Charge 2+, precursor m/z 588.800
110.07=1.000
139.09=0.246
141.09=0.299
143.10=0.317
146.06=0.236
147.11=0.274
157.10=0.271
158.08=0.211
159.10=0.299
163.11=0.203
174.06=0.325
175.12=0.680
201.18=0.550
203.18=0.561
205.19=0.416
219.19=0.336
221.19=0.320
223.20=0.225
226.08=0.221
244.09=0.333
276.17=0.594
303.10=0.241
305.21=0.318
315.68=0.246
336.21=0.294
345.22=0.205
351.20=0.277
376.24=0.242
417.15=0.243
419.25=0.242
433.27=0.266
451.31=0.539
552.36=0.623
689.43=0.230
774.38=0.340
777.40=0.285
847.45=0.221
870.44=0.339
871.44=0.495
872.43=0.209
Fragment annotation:
y1 +K[+304.2054] 451.31
y2 +T 552.36
y3 +H 689.43
b1 +[+42.0106]-M 174.06
b2 +E 303.10
b3 +N 417.15
a1 146.06
immonium H 110.07
Rank 1: [+42.0106]-MENAHTK[+304.2054]
Assignment confidence: 0.99
Chemical formula: C42[13C]7H81N14[15N]O16S
Theoretical neutral mass: 1175.5912 Da
Cleavages seen: 6 of 6
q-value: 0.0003
Neutral mass: 1175.585 Da
Residues the ladder does not order: none

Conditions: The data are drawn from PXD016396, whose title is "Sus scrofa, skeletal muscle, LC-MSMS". Sample from Sus scrofa domesticus. The sample: run type: fraction series; strain: Duroc x Landrace x Large White crossbred; material: longissimus dorsi skeletal muscle; multiplexed diets: control (1.31% lysine), lysine deficiency (0.83% lysine), lysine rescue, pooled reference; fraction: 8. The digest was prepared with trypsin. Acquired on Orbitrap Fusion with HCD.